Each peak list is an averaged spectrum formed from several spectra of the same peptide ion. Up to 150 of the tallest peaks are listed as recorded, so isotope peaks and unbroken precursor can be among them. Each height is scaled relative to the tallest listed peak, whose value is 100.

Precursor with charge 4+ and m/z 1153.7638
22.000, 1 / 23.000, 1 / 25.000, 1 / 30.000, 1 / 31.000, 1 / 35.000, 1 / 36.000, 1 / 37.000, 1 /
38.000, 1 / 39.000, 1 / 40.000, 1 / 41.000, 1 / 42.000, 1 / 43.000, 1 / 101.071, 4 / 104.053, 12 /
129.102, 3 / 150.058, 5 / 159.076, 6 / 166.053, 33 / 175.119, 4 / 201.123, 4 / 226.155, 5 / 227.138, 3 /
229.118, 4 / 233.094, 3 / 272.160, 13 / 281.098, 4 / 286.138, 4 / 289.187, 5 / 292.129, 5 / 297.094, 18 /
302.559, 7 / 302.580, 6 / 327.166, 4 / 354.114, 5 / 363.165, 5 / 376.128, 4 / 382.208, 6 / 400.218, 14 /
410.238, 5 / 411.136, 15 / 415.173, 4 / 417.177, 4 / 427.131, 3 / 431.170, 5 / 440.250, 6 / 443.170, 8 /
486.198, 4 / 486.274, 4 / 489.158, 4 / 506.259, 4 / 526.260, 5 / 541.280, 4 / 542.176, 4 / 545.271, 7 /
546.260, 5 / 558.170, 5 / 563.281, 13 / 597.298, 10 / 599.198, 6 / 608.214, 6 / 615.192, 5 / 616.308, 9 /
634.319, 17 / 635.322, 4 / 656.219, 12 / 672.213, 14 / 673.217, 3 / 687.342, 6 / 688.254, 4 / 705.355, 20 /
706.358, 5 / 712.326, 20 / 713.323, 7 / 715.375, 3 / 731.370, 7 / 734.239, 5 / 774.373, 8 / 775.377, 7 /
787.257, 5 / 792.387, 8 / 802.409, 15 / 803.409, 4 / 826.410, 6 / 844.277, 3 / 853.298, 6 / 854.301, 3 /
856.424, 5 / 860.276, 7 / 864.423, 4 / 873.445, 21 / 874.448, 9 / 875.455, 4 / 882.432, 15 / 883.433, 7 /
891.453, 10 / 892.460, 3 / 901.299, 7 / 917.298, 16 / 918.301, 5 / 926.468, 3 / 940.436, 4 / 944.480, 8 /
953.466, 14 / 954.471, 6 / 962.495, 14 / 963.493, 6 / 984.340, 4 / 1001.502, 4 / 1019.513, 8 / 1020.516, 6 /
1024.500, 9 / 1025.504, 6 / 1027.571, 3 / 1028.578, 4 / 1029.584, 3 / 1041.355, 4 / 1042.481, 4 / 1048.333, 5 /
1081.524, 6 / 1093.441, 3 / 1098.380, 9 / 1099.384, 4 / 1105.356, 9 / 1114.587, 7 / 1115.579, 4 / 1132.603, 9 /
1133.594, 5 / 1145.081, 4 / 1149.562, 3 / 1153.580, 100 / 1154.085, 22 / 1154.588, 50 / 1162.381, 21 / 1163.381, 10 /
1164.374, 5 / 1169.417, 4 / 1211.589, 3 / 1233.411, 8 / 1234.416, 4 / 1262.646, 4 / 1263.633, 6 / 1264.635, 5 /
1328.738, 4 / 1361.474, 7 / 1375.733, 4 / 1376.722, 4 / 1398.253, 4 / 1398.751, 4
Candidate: SALQYAASVAGLMITTEC(cam)MVTDLPKNDAADLGAAGGMGGMGGM(ox)GGM(ox)M
Estimated confidence: 15%
Lower-ranked matches: SALQYAASVAGLMITTEC(cam)MVTDLPKNDAADLGAAGGM(ox)GGMGGMGGMM(ox) 15%; SALQYAASVAGLMITTEC(cam)MVTDLPKNDAADLGAAGGMGGMGGM(ox)GGMM(ox) 10%; SALQYAASVAGLMITTEC(cam)MVTDLPKNDAADLGAAGGMGGM(ox)GGMGGMM(ox) 10%
Same sequence; the site is what is uncertain.
Peak identities, assuming the first:
y13	1162.38
b9-H2O	873.45
b7	705.36
y2	297.09
b6	634.32
y10	917.30
y4	411.14
y7	672.21
b4	400.22
b10	962.50
b5	563.28
b3	272.16
Imm-M	104.05
int PKNDAA	597.30
y13 isotope	1163.38
b9	891.45
b6-H2O	616.31
b12	1132.60
b9-H2O isotope	874.45
y12	1105.36
y13-CH4SO	1098.38
y14	1233.41
b8-H2O	774.37
b8	792.39
b10-H2O	944.48
b11	1019.51
y16	1361.47
y9	860.28
b5-H2O	545.27
b8-H2O isotope	775.38
b12-H2O	1114.59
b4-H2O	382.21
b7-H2O	687.34
y10-CH4SO	853.30
b10 isotope	963.49
b13	1263.63
b2	159.08
b11 isotope	1020.52
y7-CH4SO	608.21
y3	354.11
int PKNDA	526.26
b13 isotope	1264.64
b7 isotope	706.36
b5-NH3	546.26
b12 isotope	1133.59
int QYA	363.17
y6	615.19
y11	1048.33
y13 2nd isotope	1164.37
y10 isotope	918.30
int PK	226.16
y1	150.06
y5	558.17
int QY	292.13
b11-H2O	1001.50
y14-CH4SO	1169.42
int DL	229.12
y12-CH4SO	1041.36
b6 isotope	635.32
Imm-Q	101.07
y14 isotope	1234.42
y13-CH4SO isotope	1099.38
b12-H2O isotope	1115.58
b9-H2O 2nd isotope	875.46
int VT	201.12
y11-CH4SO	984.34
int DLG	286.14
y7 isotope	673.22
b9 isotope	892.46
y2-CH4SO	233.09
y10-CH4SO isotope	854.30
y24^2+	1093.44

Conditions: The sample was sourced from Escherichia coli. Note that fragmentation was by HCD.